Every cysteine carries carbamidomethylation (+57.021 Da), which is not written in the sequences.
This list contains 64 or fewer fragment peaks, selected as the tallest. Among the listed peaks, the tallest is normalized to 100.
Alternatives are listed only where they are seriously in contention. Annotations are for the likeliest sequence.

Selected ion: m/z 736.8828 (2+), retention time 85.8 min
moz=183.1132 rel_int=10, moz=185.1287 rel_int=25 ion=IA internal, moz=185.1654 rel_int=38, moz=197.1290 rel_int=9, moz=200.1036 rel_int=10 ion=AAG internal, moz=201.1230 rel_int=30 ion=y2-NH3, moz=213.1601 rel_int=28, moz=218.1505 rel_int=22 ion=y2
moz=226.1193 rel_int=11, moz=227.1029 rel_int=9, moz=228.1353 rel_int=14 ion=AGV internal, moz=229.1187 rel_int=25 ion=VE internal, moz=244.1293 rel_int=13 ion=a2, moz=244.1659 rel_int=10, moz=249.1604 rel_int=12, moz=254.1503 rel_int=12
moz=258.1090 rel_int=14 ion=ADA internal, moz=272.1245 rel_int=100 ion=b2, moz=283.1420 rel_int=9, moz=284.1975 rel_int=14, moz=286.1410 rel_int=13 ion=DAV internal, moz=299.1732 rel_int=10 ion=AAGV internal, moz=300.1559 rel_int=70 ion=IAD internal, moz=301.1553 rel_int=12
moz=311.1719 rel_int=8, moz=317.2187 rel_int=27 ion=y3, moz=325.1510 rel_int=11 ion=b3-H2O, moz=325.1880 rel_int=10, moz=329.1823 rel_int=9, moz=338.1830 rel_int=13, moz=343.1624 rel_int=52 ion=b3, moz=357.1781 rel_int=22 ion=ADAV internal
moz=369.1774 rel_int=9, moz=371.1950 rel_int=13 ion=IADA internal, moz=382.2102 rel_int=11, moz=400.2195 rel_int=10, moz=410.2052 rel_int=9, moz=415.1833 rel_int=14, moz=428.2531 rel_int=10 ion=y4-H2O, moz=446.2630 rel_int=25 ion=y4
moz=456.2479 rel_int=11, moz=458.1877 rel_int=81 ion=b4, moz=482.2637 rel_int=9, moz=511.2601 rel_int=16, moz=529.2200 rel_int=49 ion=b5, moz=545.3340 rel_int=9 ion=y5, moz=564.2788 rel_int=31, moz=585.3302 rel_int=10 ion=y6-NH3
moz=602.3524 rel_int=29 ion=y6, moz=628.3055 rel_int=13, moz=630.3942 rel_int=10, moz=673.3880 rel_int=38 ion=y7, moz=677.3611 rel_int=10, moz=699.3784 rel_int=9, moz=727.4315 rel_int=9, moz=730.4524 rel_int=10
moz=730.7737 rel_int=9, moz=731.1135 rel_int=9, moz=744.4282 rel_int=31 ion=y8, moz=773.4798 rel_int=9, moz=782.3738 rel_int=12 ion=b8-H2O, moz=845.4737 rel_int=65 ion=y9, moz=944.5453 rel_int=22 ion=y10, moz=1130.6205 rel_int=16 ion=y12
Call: [Carbamyl]-DIADAVTAAGVEVAK, probability 0.90
Formula: C62H105N17O24; Theoretical neutral mass: 1471.7518 Da; Precursor mass error: -0.5 ppm; Order not shown by the fragments: D1-I2, A14-K15

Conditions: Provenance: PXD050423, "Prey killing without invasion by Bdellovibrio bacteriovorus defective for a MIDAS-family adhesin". Sample conditions: organism: Escherichia coli prey with Bdellovibrio bacteriovorus predator; strain: B. bacteriovorus HD100 Δbd0875 on E. coli S17-1; material: empty bdelloplasts enriched by Percoll gradient; genotype: predator deletion of bd0875 (MIDAS adhesin). Cleaved with trypsin. Instrument and fragmentation method: Q Exactive, HCD.